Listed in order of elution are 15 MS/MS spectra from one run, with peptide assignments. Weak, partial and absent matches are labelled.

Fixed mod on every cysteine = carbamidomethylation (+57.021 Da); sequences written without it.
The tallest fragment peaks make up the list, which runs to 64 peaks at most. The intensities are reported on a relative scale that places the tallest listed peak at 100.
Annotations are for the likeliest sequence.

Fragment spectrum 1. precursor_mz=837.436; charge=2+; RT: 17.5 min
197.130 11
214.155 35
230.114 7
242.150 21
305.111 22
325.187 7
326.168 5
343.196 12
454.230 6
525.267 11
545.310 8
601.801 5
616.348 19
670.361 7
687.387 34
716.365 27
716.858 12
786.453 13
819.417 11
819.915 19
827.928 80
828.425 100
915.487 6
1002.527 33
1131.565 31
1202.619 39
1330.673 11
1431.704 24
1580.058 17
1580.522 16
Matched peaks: y4 = 545.31; y5 +A = 616.35; y6 +A = 687.39; y7 +V = 786.45; y8 +E = 915.49; y9 +S = 1002.53; y10 +E = 1131.57; y11 +A = 1202.62; y11^2+ = 601.80; y12 +Q = 1330.67; y13 +T = 1431.70; y13^2+ = 716.37; b2 +QL = 242.15; b3 +T = 343.20; y6-NH3 = 670.36; b3-H2O = 325.19; b3-NH3 = 326.17; b4-NH3 = 454.23; b5-NH3 = 525.27; a2 = 214.16; p-H2O^2+ = 827.93; p-NH3^2+ = 828.43; TQ internal = 230.11
Candidates, best first:
1. QLTQAESEVAAQNRK picked at isotope +1 [near certain]
Formula: C68H117N23O26
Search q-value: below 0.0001
Order taken from the database: Q1-L2, Q12-K15

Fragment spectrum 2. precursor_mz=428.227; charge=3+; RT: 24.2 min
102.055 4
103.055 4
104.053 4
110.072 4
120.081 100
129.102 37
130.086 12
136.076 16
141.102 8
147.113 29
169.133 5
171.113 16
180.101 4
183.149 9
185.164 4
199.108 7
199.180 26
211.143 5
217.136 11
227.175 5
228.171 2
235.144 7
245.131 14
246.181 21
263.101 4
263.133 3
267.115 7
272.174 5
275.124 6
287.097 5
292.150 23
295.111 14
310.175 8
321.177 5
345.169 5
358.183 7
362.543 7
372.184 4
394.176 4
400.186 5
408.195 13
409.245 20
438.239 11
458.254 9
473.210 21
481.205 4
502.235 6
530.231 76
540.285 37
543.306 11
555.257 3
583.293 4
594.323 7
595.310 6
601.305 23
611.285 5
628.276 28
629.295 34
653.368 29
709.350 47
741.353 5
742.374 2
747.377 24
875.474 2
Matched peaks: y1 +K = 147.11; y2 +V = 246.18; y3 +Y = 409.25; y4 +M = 540.29; y5 +I = 653.37; b4 = 358.18; b5 +D = 473.21; b6 +G = 530.23; b7 +V = 629.30; y1-H2O = 129.10; y1-NH3 = 130.09; y2-H2O = 228.17; b7-H2O = 611.29; a6 = 502.24; a7 = 601.31; MYV internal = 394.18; IMY internal = 408.20; imm M = 104.05; imm Y = 136.08
Candidates, best first:
1. RGSGDGVIMYVK picked at isotope +1 [near certain]
Formula: C55H92N16O17S
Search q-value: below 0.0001
Order taken from the database: R1-G4

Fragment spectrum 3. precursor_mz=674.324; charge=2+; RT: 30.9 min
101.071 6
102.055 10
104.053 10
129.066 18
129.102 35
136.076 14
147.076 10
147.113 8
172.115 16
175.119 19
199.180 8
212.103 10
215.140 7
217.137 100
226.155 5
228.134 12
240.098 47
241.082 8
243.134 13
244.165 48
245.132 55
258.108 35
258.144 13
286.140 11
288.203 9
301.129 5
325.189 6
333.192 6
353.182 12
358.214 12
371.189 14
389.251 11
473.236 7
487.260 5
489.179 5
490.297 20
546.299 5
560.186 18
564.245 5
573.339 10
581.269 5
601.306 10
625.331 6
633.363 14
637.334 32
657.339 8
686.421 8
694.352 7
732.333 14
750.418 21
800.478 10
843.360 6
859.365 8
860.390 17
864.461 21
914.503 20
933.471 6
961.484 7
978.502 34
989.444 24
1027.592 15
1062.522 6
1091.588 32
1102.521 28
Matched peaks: y1 +K = 147.11; y2 +P = 244.17; y4 +ND = 473.24; y6 +MQ = 732.33; y7 +Q = 860.39; y8 +E = 989.44; y9 +L = 1102.52; b2 +MI = 245.13; b3 +L = 358.21; b4 +E = 487.26; y1-H2O = 129.10; y2-H2O = 226.16; y7-NH3 = 843.36; a2 = 217.14; MQND internal = 489.18; imm Q = 101.07; imm E = 102.06; imm M = 104.05
Candidates, best first:
1. MILEQMQNDPK picked at isotope +1 [near certain]
Formula: C56H95N15O19S2
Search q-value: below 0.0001
Order taken from the database: M1-I2, M6-Q7, N8-D9

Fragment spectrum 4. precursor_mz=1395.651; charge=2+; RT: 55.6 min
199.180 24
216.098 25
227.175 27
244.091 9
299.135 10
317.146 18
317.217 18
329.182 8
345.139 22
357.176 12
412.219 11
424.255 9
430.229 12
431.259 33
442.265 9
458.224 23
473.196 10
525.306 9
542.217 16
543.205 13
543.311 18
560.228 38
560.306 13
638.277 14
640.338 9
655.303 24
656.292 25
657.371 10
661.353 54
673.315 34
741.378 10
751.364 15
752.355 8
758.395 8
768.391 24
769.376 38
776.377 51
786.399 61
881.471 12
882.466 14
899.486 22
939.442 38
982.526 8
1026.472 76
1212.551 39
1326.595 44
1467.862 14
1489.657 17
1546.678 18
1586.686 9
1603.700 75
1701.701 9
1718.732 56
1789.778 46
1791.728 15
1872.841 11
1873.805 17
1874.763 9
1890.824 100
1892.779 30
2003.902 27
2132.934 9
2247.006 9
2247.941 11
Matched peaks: y3 +GIK = 317.22; y4 +N = 431.26; y5 +E = 560.31; y6 +T = 661.35; y7 +D = 776.38; y8 +Y = 939.44; y9 +S = 1026.47; y10 +W = 1212.55; y11 +N = 1326.60; y12 +Y = 1489.66; y13 +G = 1546.68; y14 +G = 1603.70; y15 +D = 1718.73; y16 +A = 1789.78; y17 +T = 1890.82; y18 +I = 2003.90; y19 +E = 2132.93; y20 +N = 2247.01; b2 +II = 227.18; b4 +SQ = 442.27; b5 +T = 543.31; b7 +NE = 786.40; b8 +I = 899.49; y14-NH3 = 1586.69; y15-NH3 = 1701.70; y17-NH3 = 1873.81; b4-H2O = 424.26; b5-H2O = 525.31; b6-NH3 = 640.34; b7-H2O = 768.39; b7-NH3 = 769.38; b8-H2O = 881.47; b8-NH3 = 882.47; b9-H2O = 982.53; a2 = 199.18; SQ internal = 216.10; NE internal = 244.09; SQT-H2O internal = 299.14; SQT internal = 317.15; ISQ internal = 329.18; TNE internal = 345.14; NEI internal = 357.18; ISQT internal = 430.23; TNEI internal = 458.22; QTNE internal = 473.20
Candidates, best first:
1. IISQTNEITADGGYNWSYDTENGIK picked at isotope +1 [near certain]
Formula: C121H181N31O45
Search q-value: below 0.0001
Order taken from the database: S3-Q4, G23-K25

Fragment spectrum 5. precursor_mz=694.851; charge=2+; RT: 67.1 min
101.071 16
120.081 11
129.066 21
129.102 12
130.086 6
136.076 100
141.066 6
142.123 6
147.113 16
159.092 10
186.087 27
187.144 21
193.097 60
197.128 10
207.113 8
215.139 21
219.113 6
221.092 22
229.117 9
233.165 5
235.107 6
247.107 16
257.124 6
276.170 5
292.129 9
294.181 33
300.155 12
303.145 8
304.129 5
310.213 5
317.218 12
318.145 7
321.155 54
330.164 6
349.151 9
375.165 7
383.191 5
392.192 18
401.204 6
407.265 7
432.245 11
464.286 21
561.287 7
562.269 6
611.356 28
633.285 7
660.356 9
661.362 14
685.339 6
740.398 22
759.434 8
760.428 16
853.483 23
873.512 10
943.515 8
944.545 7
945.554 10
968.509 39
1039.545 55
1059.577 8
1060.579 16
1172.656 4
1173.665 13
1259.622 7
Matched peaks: y1 +K = 147.11; y2 +F = 294.18; y3 +I = 407.27; y4 +G = 464.29; y5 +F = 611.36; y6 +E = 740.40; y7 +L = 853.48; y8 +D = 968.51; y9 +A = 1039.55; y11 +GY = 1259.62; b2 +GA = 129.07; b3 +G = 186.09; b4 +Y = 349.15; y1-H2O = 129.10; y1-NH3 = 130.09; y2-H2O = 276.17; a2 = 101.07; a4 = 321.16; p-H2O^2+ = 685.34; GY-CO internal = 193.10; YA-CO internal = 207.11; GY internal = 221.09; DL internal = 229.12; YA internal = 235.11; AGY internal = 292.13; ADL internal = 300.16; imm F = 120.08; imm Y = 136.08
Candidates, best first:
1. GAGYADLEFGIFK picked at isotope +1 [near certain]
Formula: C66H94N14O19
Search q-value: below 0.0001
Order taken from the database: G1-A2

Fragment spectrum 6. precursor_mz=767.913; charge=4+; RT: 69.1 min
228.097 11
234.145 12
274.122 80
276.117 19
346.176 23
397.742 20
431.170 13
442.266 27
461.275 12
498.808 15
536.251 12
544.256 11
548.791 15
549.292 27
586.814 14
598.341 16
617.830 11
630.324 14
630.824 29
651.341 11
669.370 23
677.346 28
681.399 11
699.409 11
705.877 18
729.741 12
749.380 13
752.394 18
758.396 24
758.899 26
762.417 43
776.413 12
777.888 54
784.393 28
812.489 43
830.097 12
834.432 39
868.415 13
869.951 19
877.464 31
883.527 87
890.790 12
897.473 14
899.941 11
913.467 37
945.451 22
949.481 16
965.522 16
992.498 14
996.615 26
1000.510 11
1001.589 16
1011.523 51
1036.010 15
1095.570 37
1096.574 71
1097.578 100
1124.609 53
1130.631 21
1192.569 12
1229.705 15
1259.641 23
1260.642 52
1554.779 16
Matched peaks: y2 +SK = 234.15; y4 +NL = 461.28; y5 +H = 598.34; y6 +A = 669.37; y7 +D = 784.39; y8 +I = 897.47; y9 +N = 1011.52; y10 +I = 1124.61; y13^2+ +CNV = 749.38; y14 +G = 1554.78; y14^2+ = 777.89; y15^2+ +I = 834.43; y16^2+ +A = 869.95; y17^2+ +S = 913.47; y19^2+ +SA = 992.50; y20^2+ +S = 1036.01; y22^3+ +AL = 752.39; b6 = 699.41; b7 +L = 812.49; b8 +A = 883.53; b8^2+ = 442.27; b9 +L = 996.62; b9^2+ = 498.81; b6-H2O = 681.40; b7-H2O^2+ = 397.74; GCNV internal = 431.17
Candidates, best first:
1. KLENLTLALSSASAIGCNVINIDAHNLSK picked at isotope +2 [near certain]
Formula: C131H224N38O44S
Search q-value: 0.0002
Order taken from the database: K1-T6, S11-A12, C17-V19, N26-L27, S28-K29

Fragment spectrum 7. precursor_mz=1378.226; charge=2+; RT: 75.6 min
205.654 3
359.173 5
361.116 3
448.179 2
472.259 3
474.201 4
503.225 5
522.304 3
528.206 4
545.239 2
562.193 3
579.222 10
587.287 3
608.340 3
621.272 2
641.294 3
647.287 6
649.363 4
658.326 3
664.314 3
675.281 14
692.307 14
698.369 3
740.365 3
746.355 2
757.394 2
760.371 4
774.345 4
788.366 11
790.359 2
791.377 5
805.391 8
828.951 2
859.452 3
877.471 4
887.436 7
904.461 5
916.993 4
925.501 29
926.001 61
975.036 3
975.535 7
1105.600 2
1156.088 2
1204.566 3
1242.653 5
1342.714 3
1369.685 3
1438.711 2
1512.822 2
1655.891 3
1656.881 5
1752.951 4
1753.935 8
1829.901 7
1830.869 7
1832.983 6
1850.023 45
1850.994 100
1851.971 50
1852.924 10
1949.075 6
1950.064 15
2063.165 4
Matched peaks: y4 = 522.30; y11 = 1342.71; y13 +GI = 1512.82; y15 +GS = 1656.88; y15^2+ = 828.95; y16 +P = 1753.94; y16^2+ = 877.47; y17 +P = 1850.99; y17^2+ = 926.00; y18 +V = 1950.06; y18^2+ = 975.54; y19 +I = 2063.17; b4 = 448.18; b5 +M = 579.22; b6 +L = 692.31; b7 +I = 805.39; b8 +V = 904.46; y17-H2O = 1832.98; y17-H2O^2+ = 916.99; b5-NH3 = 562.19; b6-NH3 = 675.28; b7-NH3 = 788.37; b8-NH3 = 887.44; a6 = 664.31; NMLI internal = 472.26; DNML internal = 474.20
Candidates, best first:
1. AFDNMLIVPPGSGIVHQVN[Deamidated]LEYLAR picked at isotope +1 [long shot]
2. AFDNMLIVPPGSGIVHQ[Deamidated]VNLEYLAR picked at isotope +1 [long shot]
3. AFDNMLIVPPGSGIVHQVNLEYLAR picked at isotope +2 [long shot]

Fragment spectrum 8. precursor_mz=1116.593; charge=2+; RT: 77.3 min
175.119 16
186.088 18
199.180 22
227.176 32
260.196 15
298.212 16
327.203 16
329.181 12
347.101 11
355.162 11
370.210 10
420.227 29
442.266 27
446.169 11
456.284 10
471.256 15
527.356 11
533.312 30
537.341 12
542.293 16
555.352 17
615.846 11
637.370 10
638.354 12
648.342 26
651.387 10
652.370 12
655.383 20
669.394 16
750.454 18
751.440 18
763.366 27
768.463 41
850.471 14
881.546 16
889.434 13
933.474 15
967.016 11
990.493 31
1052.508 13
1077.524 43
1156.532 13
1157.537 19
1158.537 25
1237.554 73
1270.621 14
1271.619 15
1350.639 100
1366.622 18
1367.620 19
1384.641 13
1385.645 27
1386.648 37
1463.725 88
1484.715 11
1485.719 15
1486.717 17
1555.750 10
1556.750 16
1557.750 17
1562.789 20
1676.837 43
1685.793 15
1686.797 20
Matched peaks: y2 +LK = 260.20; y3 +C = 420.23; y4 +L = 533.31; y5 +D = 648.34; y6 +D = 763.37; y8 +GI = 933.47; y9 +G = 990.49; y10 +S = 1077.52; y11 +C = 1237.55; y12 +L = 1350.64; y13 +I = 1463.73; y14 +V = 1562.79; y15 +N = 1676.84; b2 +IL = 227.18; b3 +A = 298.21; b5 +TG = 456.28; b6 +V = 555.35; b7 +N = 669.39; b8 +V = 768.46; b9 +I = 881.55; b6-H2O = 537.34; b7-H2O = 651.39; b7-NH3 = 652.37; b8-H2O = 750.45; b8-NH3 = 751.44; a2 = 199.18; a6 = 527.36; NVI internal = 327.20; ATGV internal = 329.18; GVNV internal = 370.21
Candidates, best first:
1. ILATGVNVILCSGGIDDLCLK picked at isotope +1 [near certain]
Formula: C96H167N25O31S2
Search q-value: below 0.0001
Order taken from the database: T4-G5, G14-I15, L20-K21

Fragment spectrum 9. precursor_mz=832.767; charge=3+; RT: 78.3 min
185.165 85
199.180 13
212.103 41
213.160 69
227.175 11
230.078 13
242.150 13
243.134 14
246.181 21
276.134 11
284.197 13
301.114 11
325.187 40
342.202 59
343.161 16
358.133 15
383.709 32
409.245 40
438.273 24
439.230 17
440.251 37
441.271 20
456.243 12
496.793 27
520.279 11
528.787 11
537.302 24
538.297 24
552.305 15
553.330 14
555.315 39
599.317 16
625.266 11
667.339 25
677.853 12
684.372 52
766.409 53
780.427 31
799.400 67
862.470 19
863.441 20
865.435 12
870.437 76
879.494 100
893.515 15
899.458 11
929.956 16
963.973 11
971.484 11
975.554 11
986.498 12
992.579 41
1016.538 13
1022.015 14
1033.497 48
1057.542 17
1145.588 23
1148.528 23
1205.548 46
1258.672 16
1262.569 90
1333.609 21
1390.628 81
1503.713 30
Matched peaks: y2 +VK = 246.18; y3 +Y = 409.25; y4 +Q = 537.30; y5 +F = 684.37; y6 +D = 799.40; y7 +A = 870.44; y8 +Y = 1033.50; y9 +D = 1148.53; y10 +G = 1205.55; y11 +G = 1262.57; y12 +A = 1333.61; y13 +G = 1390.63; y14 +L = 1503.71; b2 +VI = 213.16; b3 +E = 342.20; b4 +V = 441.27; b5 +N = 555.32; b7 +PN = 766.41; b8 +I = 879.49; b9 +I = 992.58; y4-NH3 = 520.28; y5-NH3 = 667.34; b8-NH3 = 862.47; b9-NH3 = 975.55; a2 = 185.17; II-CO internal = 199.18; NP internal = 212.10; II internal = 227.18; GGD internal = 230.08; LGA internal = 242.15; IE internal = 243.13; FQ internal = 276.13; ILG internal = 284.20; AGGD internal = 301.11; PNI internal = 325.19; EVN internal = 343.16; PNII internal = 438.27; NPNI internal = 439.23; IEVN internal = 456.24
Candidates, best first:
1. VIEVNPNIILGAGGDYADFQYVK picked at isotope +1 [near certain]
Formula: C115H175N27O35
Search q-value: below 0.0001
Order taken from the database: V1-I2, P6-N7, V22-K23

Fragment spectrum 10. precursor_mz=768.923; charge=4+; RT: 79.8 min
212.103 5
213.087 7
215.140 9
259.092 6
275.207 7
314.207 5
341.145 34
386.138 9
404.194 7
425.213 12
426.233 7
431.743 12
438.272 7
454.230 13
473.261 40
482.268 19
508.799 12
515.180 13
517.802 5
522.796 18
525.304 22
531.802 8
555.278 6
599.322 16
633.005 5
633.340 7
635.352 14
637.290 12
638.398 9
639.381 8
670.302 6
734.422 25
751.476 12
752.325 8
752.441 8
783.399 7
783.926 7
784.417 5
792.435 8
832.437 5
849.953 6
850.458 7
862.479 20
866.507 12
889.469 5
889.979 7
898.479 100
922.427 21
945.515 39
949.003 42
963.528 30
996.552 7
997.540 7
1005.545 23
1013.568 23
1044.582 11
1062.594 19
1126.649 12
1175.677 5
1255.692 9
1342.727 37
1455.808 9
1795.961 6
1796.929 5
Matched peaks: y2 +KK = 275.21; y3 +Y = 438.27; y4 +S = 525.30; y6 +LI = 751.48; y7 +D = 866.51; y8 +F = 1013.57; y9 +I = 1126.65; y10 +E = 1255.69; y11 +S = 1342.73; y12 +I = 1455.81; y13^2+ +Q = 792.44; y14^2+ +D = 849.95; y15 +P = 1795.96; y15^2+ = 898.48; y15^3+ = 599.32; y16^2+ +T = 949.00; y16^3+ = 633.01; y17^2+ +L = 1005.55; b4 = 425.21; b6 +PI = 635.35; b7 +V = 734.42; b8 +Q = 862.48; b8^2+ = 431.74; b9 +T = 963.53; b9^2+ = 482.27; b10 +V = 1062.59; b10^2+ = 531.80; b11 +L = 1175.68; y13-NH3^2+ = 783.93; y15-H2O^2+ = 889.47; b9-H2O = 945.52; b9-H2O^2+ = 473.26; b10-H2O = 1044.58; b10-H2O^2+ = 522.80; PD internal = 213.09; LT internal = 215.14; TVL internal = 314.21; PDQ internal = 341.15; PDQI internal = 454.23; PDQISE internal = 670.30; y16^3+ M+1 = 633.34; y14^2+ M+1 = 850.46; y15-H2O^2+ M+1 = 889.98
Candidates, best first:
1. LSSHPIVQTVLTPDQISEIFDLISYKK picked at isotope +1 [near certain]
Formula: C141H227N33O43
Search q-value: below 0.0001
Order taken from the database: L1-H4, P5-I6

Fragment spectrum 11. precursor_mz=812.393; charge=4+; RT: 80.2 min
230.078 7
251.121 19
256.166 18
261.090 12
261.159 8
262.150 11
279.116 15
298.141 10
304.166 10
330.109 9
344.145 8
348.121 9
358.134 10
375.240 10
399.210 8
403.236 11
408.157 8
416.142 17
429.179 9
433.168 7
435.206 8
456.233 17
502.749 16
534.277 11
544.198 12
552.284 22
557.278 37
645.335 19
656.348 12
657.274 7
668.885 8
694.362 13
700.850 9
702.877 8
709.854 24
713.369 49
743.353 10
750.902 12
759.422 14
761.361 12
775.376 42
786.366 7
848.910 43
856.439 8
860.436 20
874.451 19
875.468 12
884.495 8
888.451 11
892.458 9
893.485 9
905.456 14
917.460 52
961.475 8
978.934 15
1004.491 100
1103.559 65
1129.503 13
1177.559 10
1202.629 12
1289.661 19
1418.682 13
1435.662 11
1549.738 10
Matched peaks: y2 +SR = 262.15; y3 +H = 399.21; y4 +G = 456.23; y5 +T = 557.28; y6 +V = 656.35; y7 +G = 713.37; y8 +F = 860.44; y9 +G = 917.46; y10 +S = 1004.49; y10^2+ = 502.75; y11 +V = 1103.56; y11^2+ = 552.28; y12 +V = 1202.63; y13 +S = 1289.66; y13^2+ = 645.34; y14^2+ +E = 709.85; y15 +M = 1549.74; y15^2+ = 775.38; y16^2+ +F = 848.91; y17^2+ +L = 905.46; b3 +VGV = 256.17; b4 +F = 403.24; b5 +M = 534.28; b9 = 892.46; b14 = 1435.66; y14-H2O^2+ = 700.85; b8-H2O = 761.36; b9-H2O = 874.45; a4 = 375.24; ND internal = 230.08; FM-CO internal = 251.12; ME internal = 261.09; LF internal = 261.16; FM internal = 279.12; GVF internal = 304.17; MES-H2O internal = 330.11; MES internal = 348.12; NDQ internal = 358.13; FME internal = 408.16; GEND internal = 416.14; GVFM internal = 435.21
Candidates, best first:
1. VGVFMGSTIGENDQLFMESVVSGFGVTGHSR picked at isotope +2 [very likely]
Formula: C141H218N38O46S2
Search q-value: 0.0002
Order taken from the database: V1-V3, G6-I9, G10-Q14, S30-R31

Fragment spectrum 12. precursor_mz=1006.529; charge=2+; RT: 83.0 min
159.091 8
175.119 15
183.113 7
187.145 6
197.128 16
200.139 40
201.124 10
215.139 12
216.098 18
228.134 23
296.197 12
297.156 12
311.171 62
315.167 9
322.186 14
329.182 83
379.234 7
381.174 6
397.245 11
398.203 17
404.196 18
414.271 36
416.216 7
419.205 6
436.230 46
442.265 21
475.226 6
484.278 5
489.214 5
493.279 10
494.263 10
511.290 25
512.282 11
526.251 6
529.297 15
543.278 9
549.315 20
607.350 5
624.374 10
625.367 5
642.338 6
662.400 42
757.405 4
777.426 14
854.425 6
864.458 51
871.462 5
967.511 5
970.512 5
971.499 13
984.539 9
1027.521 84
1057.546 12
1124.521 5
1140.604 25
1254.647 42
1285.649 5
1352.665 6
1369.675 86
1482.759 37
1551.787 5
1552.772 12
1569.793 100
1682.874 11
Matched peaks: y1 +R = 175.12; y2 +F = 322.19; y3 +N = 436.23; y4 +I = 549.32; y5 +L = 662.40; y6 +D = 777.43; y7 +S = 864.46; y8 +Y = 1027.52; y9 +L = 1140.60; y10 +N = 1254.65; y11 +D = 1369.68; y12 +I = 1482.76; y13 +S = 1569.79; y14 +I = 1682.87; b2 +LT = 215.14; b3 +N = 329.18; b4 +I = 442.27; b5 +S = 529.30; b7 +ID = 757.41; b9 +NL = 984.54; y3-NH3 = 419.21; y13-H2O = 1551.79; y13-NH3 = 1552.77; b2-H2O = 197.13; b3-H2O = 311.17; b5-H2O = 511.29; b6-H2O = 624.37; b8-NH3 = 854.43; b9-NH3 = 967.51; a2 = 187.15; a4 = 414.27; IS-H2O internal = 183.11; NI-CO internal = 200.14; IS internal = 201.12; TN internal = 216.10; NI internal = 228.13; NIS-H2O internal = 297.16; NIS internal = 315.17; TNIS internal = 416.22
Candidates, best first:
1. LTNISIDNLYSDLINFR picked at isotope +1 [near certain]
Formula: C90H143N23O29
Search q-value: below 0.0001
Order taken from the database: L1-T2

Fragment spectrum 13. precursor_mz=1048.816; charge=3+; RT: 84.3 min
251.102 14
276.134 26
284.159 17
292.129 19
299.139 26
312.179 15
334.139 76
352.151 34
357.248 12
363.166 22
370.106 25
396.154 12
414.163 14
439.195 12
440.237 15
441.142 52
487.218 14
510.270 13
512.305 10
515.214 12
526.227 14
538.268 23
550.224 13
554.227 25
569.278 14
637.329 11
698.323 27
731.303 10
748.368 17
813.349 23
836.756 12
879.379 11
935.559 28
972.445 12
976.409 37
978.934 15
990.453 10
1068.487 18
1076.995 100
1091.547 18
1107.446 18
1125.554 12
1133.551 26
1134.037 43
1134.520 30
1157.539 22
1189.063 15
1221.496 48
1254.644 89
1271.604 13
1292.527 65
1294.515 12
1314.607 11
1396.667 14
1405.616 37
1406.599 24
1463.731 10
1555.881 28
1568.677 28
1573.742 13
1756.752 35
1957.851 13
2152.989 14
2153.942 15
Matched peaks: y2 +HR = 312.18; y3 +Q = 440.24; y4 +E = 569.28; y5 +E = 698.32; y6 +D = 813.35; y7 +Y = 976.41; y8 +M = 1107.45; y8^2+ = 554.23; y9 +N = 1221.50; y10 +A = 1292.53; y11 +L = 1405.62; y12 +Y = 1568.68; y14 +GM = 1756.75; y16^2+ +SL = 978.93; y18 +PV = 2152.99; y18^2+ = 1077.00; y19^2+ +L = 1133.55; y22^2+ +SFQ = 1314.61; b3 +TSY = 352.15; b4 +Y = 515.21; b8 = 990.45; y4-H2O^2+ = 276.13; y18-NH3^2+ = 1068.49; y20-NH3^2+ = 1189.06; b3-H2O = 334.14; b6-H2O = 731.30; b8-H2O = 972.45; a4 = 487.22; SY internal = 251.10; PVS internal = 284.16; SFQ internal = 363.17; SYY-H2O internal = 396.15; SYY internal = 414.16; YSFQ internal = 526.23
Candidates, best first:
1. TSYYSFQLPVSLGMYLANMYDEEQHR picked at isotope +2 [near certain]
Formula: C141H204N34O44S2
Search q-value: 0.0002
Order taken from the database: T1-Y3, S5-Q7, P9-V10, S11-L12, G13-M14, H25-R26

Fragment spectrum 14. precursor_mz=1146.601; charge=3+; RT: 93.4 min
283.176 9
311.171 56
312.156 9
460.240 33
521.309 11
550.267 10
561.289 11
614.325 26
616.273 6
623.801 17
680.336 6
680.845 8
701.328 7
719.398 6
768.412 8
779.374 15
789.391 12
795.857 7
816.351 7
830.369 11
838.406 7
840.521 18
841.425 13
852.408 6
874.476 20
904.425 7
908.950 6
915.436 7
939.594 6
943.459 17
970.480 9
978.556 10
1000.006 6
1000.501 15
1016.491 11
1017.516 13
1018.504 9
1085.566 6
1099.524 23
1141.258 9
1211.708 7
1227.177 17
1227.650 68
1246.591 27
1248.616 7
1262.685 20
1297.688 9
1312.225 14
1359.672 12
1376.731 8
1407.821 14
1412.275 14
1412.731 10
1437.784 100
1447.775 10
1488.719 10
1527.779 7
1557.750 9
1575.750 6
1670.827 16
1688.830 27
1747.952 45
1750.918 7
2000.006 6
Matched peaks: y4 = 460.24; y5 +T = 561.29; y7 +DL = 789.39; y8 +D = 904.43; y9 +L = 1017.52; y11 +PI = 1227.65; y13 +PI = 1437.78; y13^2+ = 719.40; y16 +PNV = 1747.95; y16^2+ = 874.48; b5 = 614.33; b7 +QV = 841.43; b8 +E = 970.48; b9 +E = 1099.52; b9^2+ = 550.27; b10 +F = 1246.59; b10^2+ = 623.80; b11 +L = 1359.67; b11^2+ = 680.34; b12 +E = 1488.72; b13 +S = 1575.75; b14 +L = 1688.83; b17^2+ +PNV = 1000.01; y9-NH3 = 1000.50; b13-H2O = 1557.75; b13-H2O^2+ = 779.37; b14-H2O = 1670.83; PNV internal = 311.17; PNVPI internal = 521.31
Candidates, best first:
1. KQIEDQVEEFLESLPNVPIPILDDLTPSEK picked at isotope +2 [near certain]
Formula: C154H247N35O53
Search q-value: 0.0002
Order taken from the database: K1-D5, Q6-V7, P15-V17, P18-I19, P20-I21, D24-L25, P27-K30

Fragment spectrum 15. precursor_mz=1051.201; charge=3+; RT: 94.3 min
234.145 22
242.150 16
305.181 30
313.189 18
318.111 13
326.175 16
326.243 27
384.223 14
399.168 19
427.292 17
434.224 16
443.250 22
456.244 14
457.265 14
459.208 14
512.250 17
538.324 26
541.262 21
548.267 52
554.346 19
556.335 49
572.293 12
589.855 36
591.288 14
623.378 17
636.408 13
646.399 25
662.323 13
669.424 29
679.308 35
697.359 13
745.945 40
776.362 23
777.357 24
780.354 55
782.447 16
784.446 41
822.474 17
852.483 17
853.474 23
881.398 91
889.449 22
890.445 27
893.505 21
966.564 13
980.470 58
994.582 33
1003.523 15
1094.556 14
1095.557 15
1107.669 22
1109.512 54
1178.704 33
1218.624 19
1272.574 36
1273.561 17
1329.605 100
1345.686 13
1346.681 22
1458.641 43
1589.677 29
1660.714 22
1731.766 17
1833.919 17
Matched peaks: y2 +SK = 234.15; y3 +A = 305.18; y4 +E = 434.22; y5 +N = 548.27; y6 +M = 679.31; y7 +T = 780.35; y8 +T = 881.40; y9 +V = 980.47; y10 +E = 1109.51; y11 +Y = 1272.57; y12 +G = 1329.61; y13 +E = 1458.64; y14 +M = 1589.68; y15 +A = 1660.71; y16 +A = 1731.77; b3 +VLI = 326.24; b4 +T = 427.29; b5 +E = 556.34; b6 +I = 669.42; b7 +D = 784.45; b9 +PI = 994.58; b10 +I = 1107.67; b11 +A = 1178.70; b5-H2O = 538.32; LQ internal = 242.15; ALQ internal = 313.19; MEG internal = 318.11; ALQA internal = 384.22; LITE internal = 457.27; TEID internal = 459.21; PIIALQ internal = 636.41
Candidates, best first:
1. VLITEIDPIIALQAAMEGYEVTTMNEASK picked at isotope +1 [near certain]
Formula: C138H228N32O47S2
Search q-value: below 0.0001
Order taken from the database: V1-I3, P8-I9, L12-Q13, S28-K29

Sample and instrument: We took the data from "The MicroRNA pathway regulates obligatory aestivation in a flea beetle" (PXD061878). Organism: Psylliodes chrysocephalus. Sample conditions: material: whole body, adult females (pool of 4). The protein sample was treated with trypsin for digestion. The spectra come from Q Exactive, and fragmentation was by HCD.